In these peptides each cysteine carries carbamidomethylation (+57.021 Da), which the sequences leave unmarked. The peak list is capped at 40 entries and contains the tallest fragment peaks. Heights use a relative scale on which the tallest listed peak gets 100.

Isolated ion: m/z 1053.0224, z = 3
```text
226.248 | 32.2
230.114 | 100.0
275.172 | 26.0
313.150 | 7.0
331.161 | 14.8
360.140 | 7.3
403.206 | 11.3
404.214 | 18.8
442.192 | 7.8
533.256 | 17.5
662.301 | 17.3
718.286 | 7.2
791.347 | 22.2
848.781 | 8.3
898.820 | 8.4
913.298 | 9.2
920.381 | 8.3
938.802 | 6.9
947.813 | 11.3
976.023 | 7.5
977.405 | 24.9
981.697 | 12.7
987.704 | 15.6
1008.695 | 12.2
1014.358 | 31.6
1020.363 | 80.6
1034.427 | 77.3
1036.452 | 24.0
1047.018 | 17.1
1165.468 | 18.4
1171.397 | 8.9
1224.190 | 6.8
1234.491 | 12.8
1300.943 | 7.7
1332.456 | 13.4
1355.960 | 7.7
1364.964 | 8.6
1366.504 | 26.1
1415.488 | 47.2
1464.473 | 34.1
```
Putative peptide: TQTEEEAEHES(+79.97)DDDES(+79.97)MGGEEEEEAGK (high, 99%)
PTMs: phosphorylation on S11 and phosphorylation on S16 | Chemical formula: C115H175N31O67P2S | Calculated mass: 3156.0435 Da | Precursor error: +0.6 ppm | Cleavages seen: 14 of 26 | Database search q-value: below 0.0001 | Measured neutral mass: 3156.045 Da
Identified fragments:
* 230.114 = b2
* 275.172 = y3
* 313.150 = b3-H2O
* 331.161 = b3
* 360.140 = TEE internal
* 404.214 = y4
* 442.192 = b4-H2O
* 533.256 = y5
* 662.301 = y6
* 718.286 = b6
* 791.347 = y7
* 848.781 = b14++
* 913.298 = b15++
* 920.381 = y8
* 947.813 = b16-H3PO4++
* 977.405 = y9
* 1020.363 = p-H3PO4+++
* 1034.427 = y10
* 1047.018 = p-H2O+++
* 1165.468 = y11
* 1171.397 = y21-H3PO4++
* 1234.491 = y12-H3PO4
* 1332.456 = y12
* 1364.964 = y24-H3PO4++
* 1415.488 = y25-H3PO4++
* 1464.473 = y25++

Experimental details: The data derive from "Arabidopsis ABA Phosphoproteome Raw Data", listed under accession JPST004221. The sample originates from Arabidopsis thaliana. The sample: strain: Col-0; genotype: wild type; material: shoot; treatment: abscisic acid (ABA); dose: 50 µM; time: 90 min; extract: phosphopeptide enrichment (HAMMOC). The proteins had been digested by trypsin. Recorded with HCD fragmentation (instrument: Q Exactive).